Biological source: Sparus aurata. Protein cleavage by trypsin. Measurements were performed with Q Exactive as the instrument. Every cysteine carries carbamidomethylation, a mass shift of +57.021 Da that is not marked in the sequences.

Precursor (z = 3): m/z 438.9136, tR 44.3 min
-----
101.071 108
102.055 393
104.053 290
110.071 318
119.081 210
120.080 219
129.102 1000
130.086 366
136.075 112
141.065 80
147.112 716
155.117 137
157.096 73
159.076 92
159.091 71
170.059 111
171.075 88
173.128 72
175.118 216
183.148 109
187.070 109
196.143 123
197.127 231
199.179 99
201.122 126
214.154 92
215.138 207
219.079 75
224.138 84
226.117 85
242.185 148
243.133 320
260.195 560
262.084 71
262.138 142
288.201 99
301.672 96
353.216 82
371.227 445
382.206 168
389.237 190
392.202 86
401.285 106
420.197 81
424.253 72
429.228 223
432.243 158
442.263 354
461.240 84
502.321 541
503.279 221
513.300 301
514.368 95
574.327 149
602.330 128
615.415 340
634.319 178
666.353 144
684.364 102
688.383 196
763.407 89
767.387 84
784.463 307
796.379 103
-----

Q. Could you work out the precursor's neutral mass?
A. Using (m/z − 1.00728) × 3, the mass is 1313.719 Da.

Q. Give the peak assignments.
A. 147.112 = y1, 260.195 = y2, 389.237 = y3, 502.321 = y4, 688.383 = y6, 242.185 = b2, 371.227 = b3, 442.263 = b4, 513.300 = b5, 684.364 = b7, 129.102 = y1-H2O, 130.086 = y1-NH3, 353.216 = b3-H2O, 424.253 = b4-H2O, 666.353 = b7-H2O, 796.379 = b8-NH3, 102.055 = imm E

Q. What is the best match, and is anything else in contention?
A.
#1 KLEAANGELELK, high, 99%

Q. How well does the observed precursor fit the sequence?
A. Referenced to the computed m/z of 438.9136, the error is -0.1 ppm.

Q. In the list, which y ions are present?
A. y1, y2, y3, y4 and y6.

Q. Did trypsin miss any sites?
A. Total missed: 1 (after K1).

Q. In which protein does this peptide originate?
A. Keratin, type I cytoskeletal 13-like (LOC115575999, A0A671WD04), residues 94 to 105.